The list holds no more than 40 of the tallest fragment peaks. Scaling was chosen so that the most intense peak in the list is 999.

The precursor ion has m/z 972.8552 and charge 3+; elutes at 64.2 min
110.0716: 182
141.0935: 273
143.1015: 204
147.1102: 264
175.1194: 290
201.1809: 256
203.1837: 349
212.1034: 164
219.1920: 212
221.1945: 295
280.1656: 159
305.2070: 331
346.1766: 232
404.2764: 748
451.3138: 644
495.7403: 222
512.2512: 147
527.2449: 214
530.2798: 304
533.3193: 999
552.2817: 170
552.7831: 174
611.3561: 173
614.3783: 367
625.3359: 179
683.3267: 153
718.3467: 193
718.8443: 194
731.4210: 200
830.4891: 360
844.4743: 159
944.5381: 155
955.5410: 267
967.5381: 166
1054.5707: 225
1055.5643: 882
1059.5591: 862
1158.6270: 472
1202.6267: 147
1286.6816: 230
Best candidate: (itraq8)-VEPTVNDVQLSDLFPNTEYK(itraq8) - 0.99
Elemental formula: C117[13C]14H206N30[15N]2O42; Calculated monoisotopic mass: 2915.5378 Da; Observed mass: 2915.544 Da
Annotation: {"212.1034": "PN internal", "404.2764": "b1", "451.3138": "y1", "527.2449": "PTVND internal", "533.3193": "b2", "614.3783": "y2", "731.4210": "b4", "830.4891": "b5", "844.4743": "y4", "944.5381": "b6", "1055.5643": "y6", "1059.5591": "b7", "1158.6270": "b8", "1202.6267": "y7", "1286.6816": "b9"}

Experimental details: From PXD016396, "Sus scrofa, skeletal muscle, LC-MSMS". The sample was taken from Sus scrofa domesticus. The sample: run type: fraction series; strain: Duroc x Landrace x Large White crossbred; material: longissimus dorsi skeletal muscle; multiplexed diets: control (1.31% lysine), lysine deficiency (0.83% lysine), lysine rescue, pooled reference; fraction: 14. Peptides were produced with trypsin as the protease. The peptide ions were fragmented by HCD; the mass spectrometer was Orbitrap Fusion.